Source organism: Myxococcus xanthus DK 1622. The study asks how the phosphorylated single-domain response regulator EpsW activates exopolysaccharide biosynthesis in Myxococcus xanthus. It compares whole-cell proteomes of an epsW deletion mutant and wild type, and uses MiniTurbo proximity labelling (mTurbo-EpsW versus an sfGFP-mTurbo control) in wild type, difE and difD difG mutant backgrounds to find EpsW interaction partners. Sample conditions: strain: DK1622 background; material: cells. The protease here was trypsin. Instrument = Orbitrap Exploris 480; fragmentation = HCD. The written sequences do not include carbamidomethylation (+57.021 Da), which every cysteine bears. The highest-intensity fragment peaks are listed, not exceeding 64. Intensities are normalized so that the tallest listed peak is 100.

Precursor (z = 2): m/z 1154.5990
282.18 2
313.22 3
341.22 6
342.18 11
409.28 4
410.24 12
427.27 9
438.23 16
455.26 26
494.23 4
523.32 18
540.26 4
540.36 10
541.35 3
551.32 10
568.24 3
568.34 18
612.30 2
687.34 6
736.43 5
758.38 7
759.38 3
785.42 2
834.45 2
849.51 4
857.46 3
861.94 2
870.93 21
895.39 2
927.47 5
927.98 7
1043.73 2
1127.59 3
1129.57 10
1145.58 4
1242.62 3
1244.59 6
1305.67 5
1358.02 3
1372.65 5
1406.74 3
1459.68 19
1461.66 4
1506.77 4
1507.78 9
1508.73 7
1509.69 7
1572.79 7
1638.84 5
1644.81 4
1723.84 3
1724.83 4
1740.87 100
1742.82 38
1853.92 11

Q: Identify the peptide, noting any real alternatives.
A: GGINILPALSQDGSQVAFTTYR
Est. probability: 99%

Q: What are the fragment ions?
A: 282.18 internal LPA | 341.22 internal INI | 342.18 b4 | 427.27 a5 | 438.23 b5-NH3 | 455.26 b5 | 551.32 b6-NH3 | 568.34 b6 | 612.30 internal PALSQD | 687.34 y5 | 736.43 b8 | 758.38 y6 | 849.51 b9 | 857.46 y7 | 861.94 y16-H2O++ | 870.93 y16++ | 927.47 y17++ | 927.98 y17++ M+1 | 1129.57 y10 | 1145.58 precursor-H2O++ | 1244.59 y11 | 1305.67 b14-H2O | 1372.65 y12 | 1459.68 y13 | 1572.79 y14 | 1723.84 y16-NH3 | 1724.83 y16-NH3 M+1 | 1740.87 y16 | 1853.92 y17

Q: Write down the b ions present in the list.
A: b4, b5, b6, b8 and b9.

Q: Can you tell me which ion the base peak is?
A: m/z 1740.87 = y16; the last 16 residues (PALSQDGSQVAFTTYR), charge 1+.

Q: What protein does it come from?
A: Tol-Pal system protein TolB (tolB, Q1D0D0), residues 195 to 216.